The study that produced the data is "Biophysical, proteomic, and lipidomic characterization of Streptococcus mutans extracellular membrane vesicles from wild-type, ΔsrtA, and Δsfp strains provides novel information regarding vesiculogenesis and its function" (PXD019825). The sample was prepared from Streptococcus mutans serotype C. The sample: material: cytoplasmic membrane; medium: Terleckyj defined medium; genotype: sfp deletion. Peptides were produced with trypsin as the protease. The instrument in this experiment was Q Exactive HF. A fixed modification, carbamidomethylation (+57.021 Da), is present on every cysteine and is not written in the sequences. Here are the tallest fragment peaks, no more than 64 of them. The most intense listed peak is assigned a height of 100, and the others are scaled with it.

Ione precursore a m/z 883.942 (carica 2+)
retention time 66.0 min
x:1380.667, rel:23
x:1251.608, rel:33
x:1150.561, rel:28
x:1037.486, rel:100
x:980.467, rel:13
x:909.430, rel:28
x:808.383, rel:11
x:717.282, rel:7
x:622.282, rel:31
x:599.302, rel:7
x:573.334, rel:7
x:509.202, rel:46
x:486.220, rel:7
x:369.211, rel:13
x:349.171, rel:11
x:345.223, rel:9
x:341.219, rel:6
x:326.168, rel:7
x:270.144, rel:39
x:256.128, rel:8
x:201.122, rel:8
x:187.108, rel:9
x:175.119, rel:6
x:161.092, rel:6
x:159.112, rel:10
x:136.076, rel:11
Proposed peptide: LSSVETLGATSVICSDK (confidence 0.99)
Modifications: only the fixed ones | Calculated monoisotopic mass: 1765.8768 Da | Matched intensity: 85% | Organism: Streptococcus mutans | Order not shown by the fragments: L1-S2, S3-V4, S11-V12, S15-K17
Labelled peaks: 349.17 y3, 509.20 y4, 622.28 y5, 808.38 y7, 909.43 y8, 980.47 y9, 1037.49 y10, 1150.56 y11, 1251.61 y12, 1380.67 y13, 201.12 b2, 270.14 b3-H2O, 369.21 b4-H2O, 599.30 b6-H2O, 159.11 internal SV-CO, 187.11 internal SV